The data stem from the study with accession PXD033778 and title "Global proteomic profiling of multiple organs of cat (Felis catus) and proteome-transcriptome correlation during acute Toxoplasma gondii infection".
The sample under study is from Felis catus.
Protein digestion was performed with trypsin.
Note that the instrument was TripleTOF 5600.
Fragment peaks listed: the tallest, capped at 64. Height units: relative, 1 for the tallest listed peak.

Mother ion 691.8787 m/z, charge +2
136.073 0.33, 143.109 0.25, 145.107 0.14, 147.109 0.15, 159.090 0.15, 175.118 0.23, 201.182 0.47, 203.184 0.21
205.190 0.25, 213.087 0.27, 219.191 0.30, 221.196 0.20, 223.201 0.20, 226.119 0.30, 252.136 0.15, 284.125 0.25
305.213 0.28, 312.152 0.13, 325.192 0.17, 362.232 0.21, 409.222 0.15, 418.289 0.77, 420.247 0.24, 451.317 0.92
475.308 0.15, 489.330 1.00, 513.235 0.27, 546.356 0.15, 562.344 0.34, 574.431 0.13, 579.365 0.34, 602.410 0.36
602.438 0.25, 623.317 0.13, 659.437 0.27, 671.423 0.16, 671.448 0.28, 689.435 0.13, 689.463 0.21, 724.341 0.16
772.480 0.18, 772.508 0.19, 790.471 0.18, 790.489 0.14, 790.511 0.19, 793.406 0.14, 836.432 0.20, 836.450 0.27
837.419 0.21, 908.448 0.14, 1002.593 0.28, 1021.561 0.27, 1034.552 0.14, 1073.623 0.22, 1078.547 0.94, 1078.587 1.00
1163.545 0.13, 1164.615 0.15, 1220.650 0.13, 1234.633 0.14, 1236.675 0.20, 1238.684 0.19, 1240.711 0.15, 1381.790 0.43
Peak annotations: 136.073 immonium Y | 159.090 immonium W | 175.118 y(1) | 305.213 whole tag | 362.232 b(1) | 409.222 y(3) | 546.356 b(3) | 659.437 b(4) | 724.341 y(5) | 837.419 y(6) | 908.448 y(7) | 1021.561 y(8)
Peptide call: [+304.2054]-GLAIWEAYR (90%)
Elemental formula: C58[13C]7H99N16[15N]O16
Mass error: -16.8 ppm
Bond coverage: 6 of 8
Source protein: RRM domain-containing protein (SART3, A0ABI8A6E9)
Species: Felis catus
Order not shown by the fragments: W5-E6, A7-Y8